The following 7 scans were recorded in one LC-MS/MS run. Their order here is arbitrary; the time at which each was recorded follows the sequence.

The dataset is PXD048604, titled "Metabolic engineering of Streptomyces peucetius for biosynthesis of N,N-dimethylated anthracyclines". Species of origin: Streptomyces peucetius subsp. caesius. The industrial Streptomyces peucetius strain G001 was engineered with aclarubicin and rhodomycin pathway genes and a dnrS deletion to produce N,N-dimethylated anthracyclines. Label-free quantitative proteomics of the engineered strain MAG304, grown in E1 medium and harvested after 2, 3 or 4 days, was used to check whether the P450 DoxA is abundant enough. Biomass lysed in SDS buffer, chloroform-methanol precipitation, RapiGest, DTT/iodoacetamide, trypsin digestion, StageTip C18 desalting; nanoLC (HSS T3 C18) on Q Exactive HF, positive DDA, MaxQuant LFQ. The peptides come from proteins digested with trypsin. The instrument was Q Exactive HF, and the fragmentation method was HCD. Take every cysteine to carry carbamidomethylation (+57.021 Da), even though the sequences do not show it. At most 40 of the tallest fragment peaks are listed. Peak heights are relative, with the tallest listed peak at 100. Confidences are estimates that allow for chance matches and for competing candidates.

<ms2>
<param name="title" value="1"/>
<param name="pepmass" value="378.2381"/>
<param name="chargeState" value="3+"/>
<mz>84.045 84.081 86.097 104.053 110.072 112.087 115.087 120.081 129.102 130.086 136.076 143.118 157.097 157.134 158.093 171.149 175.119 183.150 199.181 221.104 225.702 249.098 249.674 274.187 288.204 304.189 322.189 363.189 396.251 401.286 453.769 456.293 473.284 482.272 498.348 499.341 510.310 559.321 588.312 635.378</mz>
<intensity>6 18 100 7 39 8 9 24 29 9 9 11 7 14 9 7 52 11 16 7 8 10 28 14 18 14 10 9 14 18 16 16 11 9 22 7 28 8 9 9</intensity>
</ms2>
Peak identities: 175.119 is y1 +R, 288.204 is y2 +L, 401.286 is y3 +L, 249.674 is y4^2 +P, 396.251 is y6^2 +RH, 453.769 is y7^2 +D, 510.310 is y8^2 +L, 158.093 is y1-17, 199.181 is a2, 86.097 is imm L/I, 110.072 is imm H, 112.087 is imm R-17
Candidate: LLDRHPLLR
Certainty: almost certain, 99%
RT: 28.8 min

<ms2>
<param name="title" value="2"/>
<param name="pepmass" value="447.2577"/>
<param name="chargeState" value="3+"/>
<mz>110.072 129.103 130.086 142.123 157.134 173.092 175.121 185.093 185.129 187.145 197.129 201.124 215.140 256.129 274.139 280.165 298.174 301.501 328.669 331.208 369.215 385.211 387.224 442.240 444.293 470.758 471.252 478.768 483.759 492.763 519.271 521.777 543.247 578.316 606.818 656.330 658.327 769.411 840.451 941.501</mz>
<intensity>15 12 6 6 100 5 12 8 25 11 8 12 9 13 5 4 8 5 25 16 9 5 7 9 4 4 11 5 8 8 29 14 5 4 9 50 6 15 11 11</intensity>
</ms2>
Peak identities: 519.271 is y4, 656.330 is y5 +H, 328.669 is y5^2, 769.411 is y6 +I, 385.211 is y6^2, 840.451 is y7 +A, 941.501 is y8 +T, 471.252 is y8^2, 521.777 is y9^2 +T, 578.316 is y10^2 +L, 185.129 is b2 +AI, 157.134 is a2, 173.092 is TA internal, 187.145 is LT-28 internal, 197.129 is LT-18 internal, 215.140 is LT internal, 256.129 is TTA-18 internal, 274.139 is TTA internal, 387.224 is LTTA internal, 110.072 is imm H
Candidate: AILTTAIHACRL
Certainty: almost certain, 99%
RT: 41.8 min

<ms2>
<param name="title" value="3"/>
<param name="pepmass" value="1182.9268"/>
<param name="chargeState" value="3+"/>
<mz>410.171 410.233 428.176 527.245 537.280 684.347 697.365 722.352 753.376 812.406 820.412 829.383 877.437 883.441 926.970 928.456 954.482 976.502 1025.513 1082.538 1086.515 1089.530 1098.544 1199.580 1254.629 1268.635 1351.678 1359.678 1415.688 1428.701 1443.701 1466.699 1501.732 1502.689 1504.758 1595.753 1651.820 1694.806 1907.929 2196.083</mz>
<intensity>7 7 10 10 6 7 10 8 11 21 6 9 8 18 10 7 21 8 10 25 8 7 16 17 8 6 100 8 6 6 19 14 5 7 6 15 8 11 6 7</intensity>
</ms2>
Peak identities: 537.280 is y5, 684.347 is y6 +F, 812.406 is y8 +GA, 883.441 is y9 +A, 954.482 is y10 +A, 1025.513 is y11 +A, 1082.538 is y12 +G, 1254.629 is y14 +AT, 1351.678 is y15 +P, 1466.699 is y16 +D, 1595.753 is y17 +E, 1694.806 is y18 +V, 1907.929 is y21 +GGV, 1359.678 is y28^2, 1501.732 is y30^2 +FH, 829.383 is b7, 928.456 is b8 +V, 1199.580 is b10 +RD, 1443.701 is b12 +PF, 722.352 is b12^2, 820.412 is b14^2 +PV, 877.437 is b16^2 +GG, 926.970 is b17^2 +V, 976.502 is b18^2 +V, 2196.083 is b20 +ED, 1098.544 is b20^2, 428.176 is b4-18, 527.245 is b5-18, 1089.530 is b20-18^2
Candidate: ESQTVFHVRDPFPVGGVVEDPATGAAAGAFGAYAR
Certainty: almost certain, 99%
RT: 58.8 min

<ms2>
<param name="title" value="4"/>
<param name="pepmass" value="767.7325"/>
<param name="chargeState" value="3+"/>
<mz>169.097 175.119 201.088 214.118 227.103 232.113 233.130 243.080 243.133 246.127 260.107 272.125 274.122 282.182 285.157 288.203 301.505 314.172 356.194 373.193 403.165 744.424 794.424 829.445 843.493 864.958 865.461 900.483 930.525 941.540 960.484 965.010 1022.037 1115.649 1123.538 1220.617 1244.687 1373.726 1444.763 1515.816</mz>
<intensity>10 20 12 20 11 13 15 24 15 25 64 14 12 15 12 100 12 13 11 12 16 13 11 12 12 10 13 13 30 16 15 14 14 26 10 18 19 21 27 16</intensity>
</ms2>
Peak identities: 175.119 is y1 +R, 288.203 is y2 +L, 744.424 is y6, 843.493 is y7 +V, 930.525 is y8 +S, 1115.649 is y10 +GK, 1244.687 is y11 +E, 1373.726 is y12 +E, 1444.763 is y13 +A, 1515.816 is y14 +A, 829.445 is y16^2 +AA, 864.958 is y17^2 +A, 900.483 is y18^2 +A, 965.010 is y19^2 +E, 260.107 is b2 +VC, 373.193 is b3 +L, 232.113 is a2, 201.088 is EA internal, 214.118 is AAA internal, 243.133 is LE internal, 246.127 is CL-28 internal, 272.125 is EAA internal, 274.122 is CL internal, 285.157 is AAAA internal, 314.172 is LEA internal, 403.165 is CLE internal, 865.461 is y17^2 isotope
Candidate: VCLEAAAAAAEEGKSVEVLDLR
Certainty: almost certain, 99%
RT: 54.8 min

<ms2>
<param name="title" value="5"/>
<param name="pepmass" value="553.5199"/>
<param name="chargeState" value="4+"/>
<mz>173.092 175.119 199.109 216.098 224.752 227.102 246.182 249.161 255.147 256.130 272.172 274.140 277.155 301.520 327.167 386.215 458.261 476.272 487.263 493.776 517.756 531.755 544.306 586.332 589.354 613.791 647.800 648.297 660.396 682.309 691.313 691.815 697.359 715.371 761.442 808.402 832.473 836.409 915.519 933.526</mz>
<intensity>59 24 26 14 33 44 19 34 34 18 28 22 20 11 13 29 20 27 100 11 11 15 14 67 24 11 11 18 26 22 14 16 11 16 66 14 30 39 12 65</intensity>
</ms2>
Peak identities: 175.119 is y1 +R, 272.172 is y2 +P, 386.215 is y3 +N, 487.263 is y4 +T, 586.332 is y5 +V, 715.371 is y6 +E, 277.155 is b2 +LY, 836.409 is b7, 531.755 is b9^2 +PE, 255.147 is y2-17, 697.359 is y6-18, 647.800 is b11-18^2, 691.313 is b12-18^2, 249.161 is a2, 199.109 is PE-28 internal, 216.098 is TN internal, 227.102 is PE internal, 691.815 is b12-18^2 isotope
Candidate: LYVDHAHPEYSSPEVTNPR
Certainty: almost certain, 99%
RT: 30.2 min

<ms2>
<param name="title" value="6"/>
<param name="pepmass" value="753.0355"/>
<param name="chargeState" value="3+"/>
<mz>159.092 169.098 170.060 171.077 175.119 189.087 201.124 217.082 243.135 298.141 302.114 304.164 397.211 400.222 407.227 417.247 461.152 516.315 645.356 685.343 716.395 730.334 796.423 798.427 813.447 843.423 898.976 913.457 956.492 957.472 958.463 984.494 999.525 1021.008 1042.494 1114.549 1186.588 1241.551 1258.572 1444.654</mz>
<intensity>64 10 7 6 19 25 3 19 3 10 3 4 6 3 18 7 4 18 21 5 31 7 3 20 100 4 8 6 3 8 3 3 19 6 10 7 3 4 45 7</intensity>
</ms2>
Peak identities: 175.119 is y1 +R, 304.164 is y2 +E, 417.247 is y3 +L, 516.315 is y4 +V, 645.356 is y5 +E, 716.395 is y6 +A, 813.447 is y7 +P, 407.227 is y7^2, 999.525 is y8 +W, 1114.549 is y9 +D, 898.976 is y14^2, 956.492 is y15^2 +D, 1021.008 is y16^2 +E, 217.082 is b2 +SE, 461.152 is b4 +ED, 730.334 is b6 +IR, 843.423 is b7 +I, 957.472 is b8 +N, 1258.572 is b10 +WD, 1444.654 is b11 +W, 400.222 is y3-17, 796.423 is y7-17, 1241.551 is b10-17, 189.087 is a2, 169.098 is PA internal, 243.135 is LE internal, 298.141 is PAE internal, 302.114 is WD internal, 397.211 is PAEV internal, 159.092 is imm W
Candidate: SEEDIRINWDWPAEVLER
Certainty: almost certain, 99%
RT: 65.0 min

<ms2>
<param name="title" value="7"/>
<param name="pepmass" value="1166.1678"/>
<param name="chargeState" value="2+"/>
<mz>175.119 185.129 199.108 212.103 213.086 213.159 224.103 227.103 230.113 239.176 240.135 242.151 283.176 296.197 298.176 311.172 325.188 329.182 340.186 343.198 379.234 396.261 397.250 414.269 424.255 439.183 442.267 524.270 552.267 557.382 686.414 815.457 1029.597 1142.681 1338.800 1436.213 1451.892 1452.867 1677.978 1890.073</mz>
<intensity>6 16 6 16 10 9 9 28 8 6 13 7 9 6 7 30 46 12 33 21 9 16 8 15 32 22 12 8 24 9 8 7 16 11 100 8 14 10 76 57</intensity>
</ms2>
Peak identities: 175.119 is y1 +R, 557.382 is y5, 686.414 is y6 +E, 815.457 is y7 +E, 1029.597 is y9 +TL, 1142.681 is y10 +L, 1338.800 is y12 +PV, 1451.892 is y13 +L, 1677.978 is y15 +PE, 1890.073 is y17 +PD, 185.129 is b2 +LA, 242.151 is b3 +G, 343.198 is b4 +T, 442.267 is b5 +V, 325.188 is b4-18, 424.255 is b5-18, 414.269 is a5, 199.108 is PE-28 internal, 212.103 is AGT-18 internal, 213.086 is PD internal, 213.159 is VL internal, 227.103 is PE internal, 230.113 is AGT internal, 298.176 is TVP internal, 329.182 is AGTV internal, 340.186 is PEL internal, 439.183 is PDPE internal, 552.267 is PDPEL internal
Candidate: LAGTVPDPELPVLTLEELGVIR
Certainty: almost certain, 99%
RT: 68.2 min